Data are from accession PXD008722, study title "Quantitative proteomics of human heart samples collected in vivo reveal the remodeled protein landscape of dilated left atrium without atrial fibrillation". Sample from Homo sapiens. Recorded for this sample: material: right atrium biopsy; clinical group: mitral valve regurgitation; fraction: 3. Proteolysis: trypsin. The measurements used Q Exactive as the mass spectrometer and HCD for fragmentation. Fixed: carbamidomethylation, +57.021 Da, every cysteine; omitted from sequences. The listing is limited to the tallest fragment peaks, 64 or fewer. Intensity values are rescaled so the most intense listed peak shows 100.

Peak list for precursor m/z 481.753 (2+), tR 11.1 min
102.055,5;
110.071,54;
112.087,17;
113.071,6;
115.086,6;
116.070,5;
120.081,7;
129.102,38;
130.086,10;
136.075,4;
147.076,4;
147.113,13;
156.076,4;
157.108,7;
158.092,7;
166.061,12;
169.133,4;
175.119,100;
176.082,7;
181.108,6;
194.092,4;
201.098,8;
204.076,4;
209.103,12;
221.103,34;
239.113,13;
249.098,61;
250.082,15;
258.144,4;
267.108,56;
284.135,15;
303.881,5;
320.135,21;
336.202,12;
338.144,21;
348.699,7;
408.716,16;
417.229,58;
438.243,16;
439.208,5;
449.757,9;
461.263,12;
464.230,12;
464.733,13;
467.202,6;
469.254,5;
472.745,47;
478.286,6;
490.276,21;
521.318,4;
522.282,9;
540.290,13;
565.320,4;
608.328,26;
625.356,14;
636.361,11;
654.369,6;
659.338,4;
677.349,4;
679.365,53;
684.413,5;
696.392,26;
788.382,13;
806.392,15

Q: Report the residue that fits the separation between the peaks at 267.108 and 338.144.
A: The difference is 71.036, which corresponds to alanine (A), residue mass 71.037.

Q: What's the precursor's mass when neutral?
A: Multiplying (m/z − 1.00728) by 2 gives a neutral mass of 961.491 Da.

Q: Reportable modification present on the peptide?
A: None.

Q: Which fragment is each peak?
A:
102.055 a1
110.071 H immonium
112.087 R-NH3 immonium
120.081 F immonium
157.108 y1-H2O
158.092 y1-NH3
175.119 y1
181.108 internal HA-CO
209.103 internal HA
239.113 a2
249.098 b2-H2O
267.108 b2
320.135 b3-H2O
338.144 b3
348.699 y5(2+)
408.716 y6-NH3(2+)
417.229 y6(2+)
461.263 y3-NH3
467.202 b4-H2O
472.745 precursor-H2O(2+)
478.286 y3
522.282 internal AFFR
608.328 y4-NH3
625.356 y4
679.365 y5-NH3
696.392 y5
788.382 b6

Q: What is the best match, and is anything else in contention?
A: EHAFFRR
Certainty: high
Runners-up: none in contention

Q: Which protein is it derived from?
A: Protein kinase C alpha type (PRKCA, P17252), residues 593 to 599.

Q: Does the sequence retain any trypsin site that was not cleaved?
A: Missed sites: 1, after R6.

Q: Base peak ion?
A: m/z 175.119 is assigned as y1, that is, the last residue (R), charge 1+.